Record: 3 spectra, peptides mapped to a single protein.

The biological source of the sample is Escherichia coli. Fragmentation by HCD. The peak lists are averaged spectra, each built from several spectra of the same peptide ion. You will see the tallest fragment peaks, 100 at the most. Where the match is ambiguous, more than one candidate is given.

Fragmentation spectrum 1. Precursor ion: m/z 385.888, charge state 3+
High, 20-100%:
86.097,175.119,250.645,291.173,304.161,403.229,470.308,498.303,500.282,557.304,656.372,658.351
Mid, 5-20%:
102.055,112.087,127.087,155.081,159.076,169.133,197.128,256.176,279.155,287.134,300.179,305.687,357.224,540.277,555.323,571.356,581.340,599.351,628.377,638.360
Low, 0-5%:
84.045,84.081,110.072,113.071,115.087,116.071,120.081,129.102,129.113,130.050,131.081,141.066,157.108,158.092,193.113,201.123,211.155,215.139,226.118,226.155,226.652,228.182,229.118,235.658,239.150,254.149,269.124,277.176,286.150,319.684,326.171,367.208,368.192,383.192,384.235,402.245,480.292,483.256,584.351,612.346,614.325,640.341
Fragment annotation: y1 +R (175.12), y2 +E (304.16), y3 +V (403.23), y4 +P (500.28), y4^2 (250.65), y5 +G (557.30), y5^2 (279.16), y6 +T (658.35), b2 +RV (256.18), b3^2 +E (193.11), b4 +I (498.30), b5 +T (599.35), b5^2 (300.18), b6 +G (656.37), y1-H2O (157.11), y1-NH3 (158.09), y2-H2O (286.15), y2-NH3 (287.13), y4-NH3 (483.26), y5-NH3 (540.28), y6-H2O (640.34), b2-NH3 (239.15), b2-NH3^2 (120.08), b3-H2O (367.21), b3-NH3 (368.19), b4-H2O (480.29), b5-H2O (581.34), b5-H2O^2 (291.17), b6-H2O (638.36), b6-H2O^2 (319.68), a1 (129.11), a2 (228.18), a3 (357.22), a4 (470.31), a5 (571.36), a6 (628.38), internal GP-CO (127.09), internal TG-CO (131.08), internal TG-H2O (141.07), internal GP (155.08), internal TG (159.08), internal PV-CO (169.13), internal PV (197.13), internal VE-CO (201.12), internal IT (215.14), internal VE (229.12), internal GPV (254.15), internal PVE (326.17), internal GPVE (383.19), imm. E-H2O (84.05), imm. L/I (86.10), imm. E (102.06), imm. R-NH3 (112.09)
Match: RVEITGPVER 99%

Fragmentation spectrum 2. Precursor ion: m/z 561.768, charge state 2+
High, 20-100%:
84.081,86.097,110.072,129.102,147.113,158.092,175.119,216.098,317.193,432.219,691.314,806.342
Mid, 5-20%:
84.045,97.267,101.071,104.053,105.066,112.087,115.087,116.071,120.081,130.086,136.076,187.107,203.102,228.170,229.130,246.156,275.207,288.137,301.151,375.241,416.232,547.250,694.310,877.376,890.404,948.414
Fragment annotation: y1 +R (175.12), y2 +A (246.16), y3 +A (317.19), y4 +D (432.22), y5 +D (547.25), y6 +F (694.31), b2 +SQ (216.10), b6 (691.31), b7 +D (806.34), b8 +A (877.38), b9 +A (948.41), y1-NH3 (158.09), y2-NH3 (229.13), y8-NH3 (890.40), imm. Q-NH3 (84.05), imm. Q (101.07), imm. R-NH3 (112.09), imm. F (120.08)
Match: SQGRFDDAAR 99%

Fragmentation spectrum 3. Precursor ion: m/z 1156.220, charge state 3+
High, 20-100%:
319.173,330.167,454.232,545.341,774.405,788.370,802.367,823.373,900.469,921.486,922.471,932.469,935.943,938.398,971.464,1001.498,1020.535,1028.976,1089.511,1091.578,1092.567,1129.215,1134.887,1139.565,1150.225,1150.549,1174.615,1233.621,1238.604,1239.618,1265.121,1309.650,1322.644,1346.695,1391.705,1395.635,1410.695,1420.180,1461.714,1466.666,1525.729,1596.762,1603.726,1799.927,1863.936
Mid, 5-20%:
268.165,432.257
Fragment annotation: y3 +GSR (319.17), y4 +L (432.26), y5 +I (545.34), y7 +ND (774.41), y8 +F (921.49), y9 +V (1020.54), y10 +A (1091.58), y11 +M[Oxidation] (1238.60), y12 +A (1309.65), y13 +T (1410.70), y14 +D (1525.73), y15 +A (1596.76), y18 +PGL (1863.94), y18^2 (932.47), y24^2 (1265.12), y25^2 +D (1322.64), y31^3 (1089.51), b3 +SLE (330.17), b8 (823.37), b9 +D (938.40), b13 (1395.64), b14 +A (1466.67), b15 +H (1603.73), b15^2 (802.37), b18^2 +PGL (935.94), b19^2 +A (971.46), b20^2 +D (1028.98), y11-CH4SO (1174.62), y13-CH4SO (1346.70), y14-CH4SO (1461.71), y18-CH4SO (1799.93), y18-CH4SO^2 (900.47), parent-CH4SO^3 (1134.89), parent-H2O^3 (1150.23), parent-NH3^3 (1150.55), internal PGL (268.17), internal PGLAD (454.23), y10 iso1 (1092.57), y11 iso1 (1239.62)
Match: SLEANNGHDGTWIAHPGLADTAM[Oxidation]AVFNDILGSR 99%

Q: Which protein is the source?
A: Malate synthase A (aceB, P08997).

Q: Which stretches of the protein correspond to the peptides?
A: RVEITGPVER (91-100), SLEANNGHDGTWIAHPGLADTAMAVFNDILGSR (354-386), SQGRFDDAAR (500-509).

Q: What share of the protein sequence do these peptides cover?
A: Together they cover 53 out of 533 residues (10%).